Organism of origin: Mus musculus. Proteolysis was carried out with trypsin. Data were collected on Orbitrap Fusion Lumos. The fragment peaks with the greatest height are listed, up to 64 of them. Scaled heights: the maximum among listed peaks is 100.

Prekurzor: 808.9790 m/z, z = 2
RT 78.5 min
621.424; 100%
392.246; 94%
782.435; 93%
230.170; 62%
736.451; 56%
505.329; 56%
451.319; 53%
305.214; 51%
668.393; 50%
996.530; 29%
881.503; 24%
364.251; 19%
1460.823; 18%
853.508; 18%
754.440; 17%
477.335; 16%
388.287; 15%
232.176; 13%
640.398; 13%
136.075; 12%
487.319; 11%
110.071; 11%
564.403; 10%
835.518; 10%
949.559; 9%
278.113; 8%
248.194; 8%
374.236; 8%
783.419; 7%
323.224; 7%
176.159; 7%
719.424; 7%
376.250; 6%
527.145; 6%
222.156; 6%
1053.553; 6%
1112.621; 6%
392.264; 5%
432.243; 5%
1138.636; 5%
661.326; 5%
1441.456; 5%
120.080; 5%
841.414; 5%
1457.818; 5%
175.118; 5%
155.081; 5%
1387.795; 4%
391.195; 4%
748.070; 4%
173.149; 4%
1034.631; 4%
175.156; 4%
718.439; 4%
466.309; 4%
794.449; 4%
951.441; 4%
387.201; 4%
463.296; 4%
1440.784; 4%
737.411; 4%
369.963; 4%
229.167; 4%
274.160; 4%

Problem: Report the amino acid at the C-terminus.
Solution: Lysine (K).

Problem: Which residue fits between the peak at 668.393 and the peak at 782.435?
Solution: That is a gap of 114.042, so it matches asparagine (N) (residue mass 114.043).

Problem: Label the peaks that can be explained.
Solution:
y1: 451.32
y2: 564.40
y3: 621.42
y4: 736.45
y5: 835.52
y6: 949.56
y7: 1112.62
b1: 392.25
b2: 505.33
b3: 668.39
b4: 782.44
b5: 881.50
b6: 996.53
b7: 1053.55
y4-H2O: 718.44
y4-NH3: 719.42
b2-H2O: 487.32
a1: 364.25
a2: 477.34
a3: 640.40
a4: 754.44
a5: 853.51
int. YN: 278.11
int. LYN: 391.20
Y immonium: 136.08
intact tag: 305.21

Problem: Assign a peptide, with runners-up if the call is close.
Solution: [TMTpro]-SLYNVN[Deamidated]GLK[TMTpro], very strong, 99%

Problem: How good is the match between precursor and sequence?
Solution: Calculated m/z: 808.9788; error: +0.2 ppm.